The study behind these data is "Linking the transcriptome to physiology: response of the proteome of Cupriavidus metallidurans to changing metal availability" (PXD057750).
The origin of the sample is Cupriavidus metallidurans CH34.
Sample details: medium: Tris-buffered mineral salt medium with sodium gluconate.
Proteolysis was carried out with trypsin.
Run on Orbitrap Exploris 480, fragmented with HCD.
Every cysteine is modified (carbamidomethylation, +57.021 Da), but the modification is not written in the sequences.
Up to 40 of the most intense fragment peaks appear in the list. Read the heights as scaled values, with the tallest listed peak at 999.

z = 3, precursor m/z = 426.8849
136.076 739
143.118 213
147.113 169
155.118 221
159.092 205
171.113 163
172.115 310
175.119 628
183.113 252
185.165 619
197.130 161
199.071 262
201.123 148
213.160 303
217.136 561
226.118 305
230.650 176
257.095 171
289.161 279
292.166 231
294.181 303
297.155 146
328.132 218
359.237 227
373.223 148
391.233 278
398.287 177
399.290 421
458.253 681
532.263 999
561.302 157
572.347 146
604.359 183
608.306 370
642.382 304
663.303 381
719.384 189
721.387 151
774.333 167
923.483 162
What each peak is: y(1) +R 175.119, y(2) +N 289.161, y(4) +GW 532.263, y(5) +M 663.303, b(2) +YK 292.166, b(3) +V 391.233, y(6)-NH3 774.333, b(3)-H2O 373.223, imm. Y 136.076, imm. W 159.092
Top candidate: YKVPQMGWNR [very strong, 99%]
Modified residues: none
Theoretical neutral mass: 1277.6339 Da
Precursor mass error: -0.8 ppm
Intensity explained: 34%
Bonds covered: 6 of 9
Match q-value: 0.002
From protein: Imidazole glycerol phosphate synthase subunit HisH (hisH, Q1LIB0)
Location: 128-137
Measured neutral mass: 1277.633 Da
Order not shown by the fragments: Y1-K2, P4-Q5, G7-W8